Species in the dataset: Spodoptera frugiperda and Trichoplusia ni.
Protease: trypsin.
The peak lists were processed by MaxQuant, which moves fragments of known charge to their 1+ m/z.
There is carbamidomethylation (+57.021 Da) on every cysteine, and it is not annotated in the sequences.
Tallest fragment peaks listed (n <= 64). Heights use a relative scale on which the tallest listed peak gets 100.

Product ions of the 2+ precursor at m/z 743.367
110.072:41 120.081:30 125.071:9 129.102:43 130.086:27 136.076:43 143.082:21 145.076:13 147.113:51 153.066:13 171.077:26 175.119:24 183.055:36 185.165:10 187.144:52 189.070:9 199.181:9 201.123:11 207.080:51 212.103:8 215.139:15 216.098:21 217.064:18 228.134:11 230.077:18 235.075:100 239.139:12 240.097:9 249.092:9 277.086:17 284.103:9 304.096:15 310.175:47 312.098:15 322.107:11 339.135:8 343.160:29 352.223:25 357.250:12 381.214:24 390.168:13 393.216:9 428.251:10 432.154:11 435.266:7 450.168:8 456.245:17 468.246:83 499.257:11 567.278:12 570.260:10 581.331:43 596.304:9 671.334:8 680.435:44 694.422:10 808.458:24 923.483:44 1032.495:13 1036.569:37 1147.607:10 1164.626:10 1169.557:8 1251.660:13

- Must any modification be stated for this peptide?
  Yes, the peptide carries oxidation on M1.

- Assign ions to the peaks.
  129.102 -> y1-H2O | 130.086 -> y1-NH3 | 136.076 -> imm(Y) | 147.113 -> y1 | 171.077 -> b2-CH4SO | 201.123 -> IS internal | 207.080 -> a2 | 216.098 -> SQ internal | 217.064 -> b2-H2O | 228.134 -> NI internal | 230.077 -> DN internal | 235.075 -> b2 | 304.096 -> b3-H2O | 310.175 -> y2 | 322.107 -> b3 | 343.160 -> LDN internal | 381.214 -> y3 | 428.251 -> NIIS internal | 432.154 -> b4-H2O | 450.168 -> b4 | 456.245 -> LDNI internal | 468.246 -> y4 | 581.331 -> y5 | 808.458 -> y7 | 923.483 -> y8 | 1036.569 -> y9 | 1147.607 -> y10-NH3 | 1164.626 -> y10 | 1251.660 -> y11

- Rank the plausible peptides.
  M(ox)SSQLDNIISAYK
Assignment confidence: 0.99

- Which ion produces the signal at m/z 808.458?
  The peak at m/z 808.458 is y7: the last 7 residues (NIISAYK), charge 1+.